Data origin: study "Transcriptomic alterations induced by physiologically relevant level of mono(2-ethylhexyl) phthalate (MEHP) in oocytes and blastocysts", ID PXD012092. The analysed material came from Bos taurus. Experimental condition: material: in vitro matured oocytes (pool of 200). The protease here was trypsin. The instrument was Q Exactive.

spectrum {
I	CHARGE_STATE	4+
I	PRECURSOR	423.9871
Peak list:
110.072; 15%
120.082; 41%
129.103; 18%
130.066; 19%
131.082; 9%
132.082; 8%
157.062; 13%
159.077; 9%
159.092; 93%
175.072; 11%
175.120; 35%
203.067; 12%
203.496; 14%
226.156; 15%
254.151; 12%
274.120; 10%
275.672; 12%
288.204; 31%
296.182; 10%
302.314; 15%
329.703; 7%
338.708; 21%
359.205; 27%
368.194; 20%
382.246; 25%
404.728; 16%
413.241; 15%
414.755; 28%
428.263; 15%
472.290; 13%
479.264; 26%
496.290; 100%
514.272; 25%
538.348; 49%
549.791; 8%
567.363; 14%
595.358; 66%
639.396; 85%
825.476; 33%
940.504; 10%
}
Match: KPGVNVASDWTIHLR
Estimated confidence: 0.99
Other contenders: none close
Elemental formula: C76H121N23O21 | Intensity explained: 73% | Measured neutral mass: 1691.919 Da
Labelled peaks:
496.29 → b5
159.09 → imm. W
639.40 → y5
595.36 → b6
538.35 → y4
175.12 → y1
825.48 → y6
288.20 → y2
479.26 → b5-NH3
382.25 → b4
514.27 → y8 2+
368.19 → int(PGVN)
404.73 → y6-NH3 2+
110.07 → imm. H
413.24 → y6 2+
226.16 → b2
567.36 → a6
203.07 → int(SD)
254.15 → int(PGV)
175.07 → int(SD-CO)
940.50 → y7
131.08 → int(AS-CO)
159.08 → int(AS)
549.79 → y9 2+